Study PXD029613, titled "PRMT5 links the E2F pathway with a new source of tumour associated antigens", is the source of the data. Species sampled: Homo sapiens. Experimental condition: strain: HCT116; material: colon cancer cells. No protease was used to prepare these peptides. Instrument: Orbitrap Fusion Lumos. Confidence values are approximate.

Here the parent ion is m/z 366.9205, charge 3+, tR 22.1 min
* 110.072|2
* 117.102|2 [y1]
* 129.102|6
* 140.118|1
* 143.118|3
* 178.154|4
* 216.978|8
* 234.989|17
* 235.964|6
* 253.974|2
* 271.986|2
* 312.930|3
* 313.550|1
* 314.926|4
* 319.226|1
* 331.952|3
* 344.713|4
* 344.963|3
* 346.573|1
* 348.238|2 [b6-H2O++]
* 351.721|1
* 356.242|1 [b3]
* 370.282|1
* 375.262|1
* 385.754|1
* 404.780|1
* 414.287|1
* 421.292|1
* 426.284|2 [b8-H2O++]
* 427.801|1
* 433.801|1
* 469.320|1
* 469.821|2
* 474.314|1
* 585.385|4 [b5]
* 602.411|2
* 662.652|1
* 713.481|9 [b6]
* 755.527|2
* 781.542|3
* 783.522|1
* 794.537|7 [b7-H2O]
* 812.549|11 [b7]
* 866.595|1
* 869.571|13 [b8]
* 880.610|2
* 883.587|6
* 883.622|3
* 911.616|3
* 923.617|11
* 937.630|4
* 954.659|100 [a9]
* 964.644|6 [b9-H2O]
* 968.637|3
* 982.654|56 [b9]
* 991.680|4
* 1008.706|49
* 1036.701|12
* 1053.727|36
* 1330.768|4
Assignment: AKRTKKVGIV-(-0.98) (firm)
Mods: amidation on the C-terminus | Chemical formula: C49H95N17O11 | Monoisotopic mass: 1097.7397 Da | Error: -0.0 ppm | Bonds covered: 6 of 9 | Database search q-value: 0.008 | Source protein: Large ribosomal subunit protein eL43 (RPL37A, P61513) | Observed mass: 1097.740 Da | Order not shown by the fragments: A1-R3, T4-K5